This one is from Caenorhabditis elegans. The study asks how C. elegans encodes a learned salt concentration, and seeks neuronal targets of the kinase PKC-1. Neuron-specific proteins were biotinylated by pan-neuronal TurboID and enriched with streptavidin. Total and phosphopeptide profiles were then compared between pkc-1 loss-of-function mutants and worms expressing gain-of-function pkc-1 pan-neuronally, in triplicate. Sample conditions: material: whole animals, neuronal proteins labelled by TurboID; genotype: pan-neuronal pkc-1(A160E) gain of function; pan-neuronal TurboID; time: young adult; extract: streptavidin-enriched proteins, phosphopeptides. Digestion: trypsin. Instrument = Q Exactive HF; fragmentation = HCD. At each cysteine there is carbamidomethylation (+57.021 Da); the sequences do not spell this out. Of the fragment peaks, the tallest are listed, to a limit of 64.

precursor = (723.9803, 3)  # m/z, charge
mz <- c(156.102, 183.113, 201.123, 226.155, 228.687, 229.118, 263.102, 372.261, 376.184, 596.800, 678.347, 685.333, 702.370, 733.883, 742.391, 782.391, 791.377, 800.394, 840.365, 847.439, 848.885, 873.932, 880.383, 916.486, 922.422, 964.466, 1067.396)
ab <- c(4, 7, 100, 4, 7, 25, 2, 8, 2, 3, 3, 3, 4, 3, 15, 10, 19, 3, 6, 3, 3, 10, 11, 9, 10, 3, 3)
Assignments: 372.261 y3, 880.383 y7, 229.118 b2, 376.184 b3, 685.333 y11-H3PO4++, 791.377 y13-H3PO4++, 848.885 y14-H3PO4++, 922.422 y15-H3PO4++, 201.123 a2, 226.155 int. PK, 263.102 int. FD
Rank 1: DIFDPDHLRT(ph)PEDS(ph)PKK (confidence 90%)
Modified residues: phosphorylation on T10 and phosphorylation on S14
Molecular formula: C88H138N24O36P2
Matched intensity: 67%
Taxon: Caenorhabditis elegans
Observed mass: 2168.919 Da
Order not shown by the fragments: D1-I2, D4-T10, P11-S14, P15-K17